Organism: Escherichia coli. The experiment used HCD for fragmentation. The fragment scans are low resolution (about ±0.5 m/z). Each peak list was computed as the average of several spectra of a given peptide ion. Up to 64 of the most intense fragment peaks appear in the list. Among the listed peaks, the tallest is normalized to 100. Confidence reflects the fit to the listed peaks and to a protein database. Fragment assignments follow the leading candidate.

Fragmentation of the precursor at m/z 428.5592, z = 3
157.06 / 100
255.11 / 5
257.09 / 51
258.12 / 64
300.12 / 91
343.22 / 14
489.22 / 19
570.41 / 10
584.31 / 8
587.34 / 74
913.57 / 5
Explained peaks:
  157.06 a2
  300.12 b3
  587.34 y5
  257.09 y2-H2O
  343.22 a4
  570.41 y5-NH3
  913.57 y7
Candidates:
1. ALDAYYALQQK [0.90]
Mods: none | Formula: C59H90N14O18 | Theoretical neutral mass: 1282.6558 Da | Protein: Periplasmic chaperone PpiD (ppiD, P0ADY1) | Residues: 380-390 | Stretches of unproven order: A1-D3, A7-K11